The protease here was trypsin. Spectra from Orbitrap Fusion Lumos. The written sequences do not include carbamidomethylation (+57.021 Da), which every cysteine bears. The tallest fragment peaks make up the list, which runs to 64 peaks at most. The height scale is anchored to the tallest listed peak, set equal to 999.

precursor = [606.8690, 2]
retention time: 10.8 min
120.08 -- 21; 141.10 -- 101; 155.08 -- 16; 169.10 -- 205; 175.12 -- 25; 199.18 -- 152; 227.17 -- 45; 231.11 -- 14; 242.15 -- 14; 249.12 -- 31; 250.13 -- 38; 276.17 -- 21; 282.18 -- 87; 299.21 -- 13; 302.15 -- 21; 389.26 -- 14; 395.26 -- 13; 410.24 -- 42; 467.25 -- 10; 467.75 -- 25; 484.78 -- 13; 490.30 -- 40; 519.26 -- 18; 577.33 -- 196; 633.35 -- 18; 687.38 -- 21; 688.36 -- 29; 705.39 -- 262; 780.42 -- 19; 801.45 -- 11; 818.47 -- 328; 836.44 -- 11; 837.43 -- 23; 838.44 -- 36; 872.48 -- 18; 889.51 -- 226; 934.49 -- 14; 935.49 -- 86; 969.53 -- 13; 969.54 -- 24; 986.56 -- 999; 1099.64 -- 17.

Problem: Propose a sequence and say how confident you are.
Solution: LLPALQSTITR (0.99)

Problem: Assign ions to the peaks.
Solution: y1 at 175.12; y2 at 276.17; y4 at 490.30; y5 at 577.33; y6 at 705.39; y7 at 818.47; y8 at 889.51; y9 at 986.56; y10 at 1099.64; b2 at 227.17; b4 at 395.26; y6-18 at 687.38; y6-17 at 688.36; y7-17 at 801.45; y8-17 at 872.48; y9-17 at 969.54; y9-18^2 at 484.78; a2 at 199.18; internal-PA-28 at 141.10; internal-PA at 169.10; internal-LQ at 242.15; internal-LPA at 282.18; internal-PALQ at 410.24

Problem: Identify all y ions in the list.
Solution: y1, y2, y4, y5, y6, y7, y8, y9 and y10.

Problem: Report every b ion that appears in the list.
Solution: b2 and b4.

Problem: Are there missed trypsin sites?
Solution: Missed sites: 0.

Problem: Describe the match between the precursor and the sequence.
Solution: The calculated m/z equals 606.8692; accordingly, the error equals -0.3 ppm.